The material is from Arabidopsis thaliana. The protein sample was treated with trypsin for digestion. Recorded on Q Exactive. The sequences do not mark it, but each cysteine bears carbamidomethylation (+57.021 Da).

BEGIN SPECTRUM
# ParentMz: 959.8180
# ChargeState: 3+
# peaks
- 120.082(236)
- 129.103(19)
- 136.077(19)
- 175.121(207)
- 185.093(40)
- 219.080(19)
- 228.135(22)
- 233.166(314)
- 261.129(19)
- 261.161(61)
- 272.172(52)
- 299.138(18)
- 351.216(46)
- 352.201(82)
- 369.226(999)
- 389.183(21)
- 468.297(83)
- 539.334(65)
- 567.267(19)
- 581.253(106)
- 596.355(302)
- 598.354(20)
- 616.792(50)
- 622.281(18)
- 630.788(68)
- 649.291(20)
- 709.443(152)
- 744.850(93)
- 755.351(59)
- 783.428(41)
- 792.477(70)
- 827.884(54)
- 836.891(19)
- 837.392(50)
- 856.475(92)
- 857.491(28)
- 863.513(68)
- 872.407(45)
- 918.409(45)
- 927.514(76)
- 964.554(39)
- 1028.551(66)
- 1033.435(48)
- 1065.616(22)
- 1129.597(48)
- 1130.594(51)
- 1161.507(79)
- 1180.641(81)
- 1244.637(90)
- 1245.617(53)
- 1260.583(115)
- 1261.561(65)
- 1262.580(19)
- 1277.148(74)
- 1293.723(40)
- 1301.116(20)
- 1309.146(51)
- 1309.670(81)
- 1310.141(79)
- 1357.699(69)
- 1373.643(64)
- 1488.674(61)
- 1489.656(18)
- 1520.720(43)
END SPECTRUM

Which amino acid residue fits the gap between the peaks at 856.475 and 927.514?
The peaks are 71.039 apart, matching alanine (A) with residue mass 71.037.

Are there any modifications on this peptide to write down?
Yes, list oxidation on M19.

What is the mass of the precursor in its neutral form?
2876.432 Da, calculated as (m/z − 1.00728) × 3.

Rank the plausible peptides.
FIPSNTFAHYDQVLDTTAM(ox)LGAVPPR 0.99

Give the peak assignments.
120.082 = immonium F | 136.077 = immonium Y | 175.121 = y(1) | 185.093 = PS internal | 219.080 = AM(ox) internal | 228.135 = QV internal | 233.166 = a(2) | 261.129 = M(ox)L internal | 261.161 = b(2) | 272.172 = y(2) | 299.138 = PSN internal | 351.216 = y(3)-H2O | 352.201 = y(3)-NH3 | 369.226 = y(3) | 468.297 = y(4) | 539.334 = y(5) | 596.355 = y(6) | 709.443 = y(7) | 792.477 = y(8)-CH4SO | 856.475 = y(8) | 863.513 = y(9)-CH4SO | 927.514 = y(9) | 1028.551 = y(10) | 1065.616 = y(11)-CH4SO | 1129.597 = y(11) | 1130.594 = y(11) isotope | 1180.641 = y(12)-CH4SO | 1244.637 = y(12) | 1277.148 = y(24)-CH4SO^2 | 1293.723 = y(13)-CH4SO | 1309.146 = y(24)^2 | 1357.699 = y(13) | 1520.720 = b(13)

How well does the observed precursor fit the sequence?
Calc. m/z 959.8128, error +5.4 ppm.

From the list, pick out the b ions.
b2 and b13.

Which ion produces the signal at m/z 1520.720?
At m/z 1520.720: b(13), corresponding to the first 13 residues (FIPSNTFAHYDQV), charge 1+.

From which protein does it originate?
5-methyltetrahydropteroyltriglutamate--homocysteine methyltransferase 1 (MS1, O50008), residues 56 to 81 (not unique: other genes encoding it, 1).